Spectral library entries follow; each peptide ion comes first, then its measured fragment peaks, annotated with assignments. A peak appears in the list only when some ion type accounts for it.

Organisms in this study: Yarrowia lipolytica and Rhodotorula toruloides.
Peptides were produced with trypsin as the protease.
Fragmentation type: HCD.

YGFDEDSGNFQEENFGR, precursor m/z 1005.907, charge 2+
Mz: 120.080, rel: 44, assignment: imm(F)
Mz: 136.075, rel: 28, assignment: imm(Y)
Mz: 221.091, rel: 25, assignment: b2
Mz: 232.138, rel: 55, assignment: y2
Mz: 320.125, rel: 30, assignment: GFD internal
Mz: 483.188, rel: 49, assignment: b4
Mz: 493.256, rel: 46, assignment: y4
Mz: 622.296, rel: 47, assignment: y5
Mz: 751.333, rel: 73, assignment: y6
Mz: 879.396, rel: 65, assignment: y7
Mz: 997.406, rel: 28, assignment: precursor-NH3^2
Mz: 1026.464, rel: 75, assignment: y8
Mz: 1140.520, rel: 42, assignment: y9
Mz: 1197.520, rel: 77, assignment: y10
Mz: 1284.554, rel: 100, assignment: y11
Mz: 1399.590, rel: 94, assignment: y12
Mz: 1528.620, rel: 54, assignment: y13
Mz: 1643.640, rel: 31, assignment: y14
Conf.: 99%